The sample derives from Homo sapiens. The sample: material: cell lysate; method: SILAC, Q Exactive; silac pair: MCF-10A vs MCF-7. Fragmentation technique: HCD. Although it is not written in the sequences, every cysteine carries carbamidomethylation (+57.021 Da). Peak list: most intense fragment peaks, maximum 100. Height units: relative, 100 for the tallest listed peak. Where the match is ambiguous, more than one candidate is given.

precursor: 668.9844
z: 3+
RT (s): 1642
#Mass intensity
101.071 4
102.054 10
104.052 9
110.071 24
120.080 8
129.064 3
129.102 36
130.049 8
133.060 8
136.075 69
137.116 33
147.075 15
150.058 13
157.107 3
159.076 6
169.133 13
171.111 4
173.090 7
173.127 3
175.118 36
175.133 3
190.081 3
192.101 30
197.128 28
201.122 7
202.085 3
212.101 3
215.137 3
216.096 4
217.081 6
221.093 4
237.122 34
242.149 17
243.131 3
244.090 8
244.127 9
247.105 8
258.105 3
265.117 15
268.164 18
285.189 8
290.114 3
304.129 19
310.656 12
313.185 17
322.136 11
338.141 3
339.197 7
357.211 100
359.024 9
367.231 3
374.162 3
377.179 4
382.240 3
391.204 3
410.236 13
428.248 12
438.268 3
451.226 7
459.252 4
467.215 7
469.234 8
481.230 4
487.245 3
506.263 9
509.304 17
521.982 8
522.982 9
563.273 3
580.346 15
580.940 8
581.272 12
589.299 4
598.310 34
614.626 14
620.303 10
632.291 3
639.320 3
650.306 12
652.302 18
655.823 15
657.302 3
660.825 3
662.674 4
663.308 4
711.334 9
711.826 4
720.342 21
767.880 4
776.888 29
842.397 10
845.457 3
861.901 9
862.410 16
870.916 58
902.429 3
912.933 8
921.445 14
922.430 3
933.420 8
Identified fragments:
102.054	immonium E
104.052	immonium M
120.080	immonium F
136.075	immonium Y
157.107	y1-H2O
175.118	y1
237.122	a2
247.105	b2-H2O
265.117	b2
290.114	internal TGM
304.129	b3-H2O
310.656	y5²⁺
322.136	b3
589.299	y10-H2O²⁺
598.310	y10²⁺
614.626	y16³⁺
620.303	y5
655.823	y11²⁺
663.308	parent-NH3³⁺
711.334	y12-H2O²⁺
711.826	y12-NH3²⁺
720.342	y12²⁺
767.880	y13-H2O²⁺
776.888	y13²⁺
842.397	y14²⁺
861.901	y15-H2O²⁺
862.410	y15-NH3²⁺
870.916	y15²⁺
912.933	y16-NH3²⁺
921.445	y16²⁺
Rank 1: YTGMLEDGKKFDSSRDR
Chance of being right: 0.99
Mods: none | Chemical formula: C84H133N25O30S | Bonds covered: 9 of 16 | Stretches of unproven order: G8-D12, S13-D16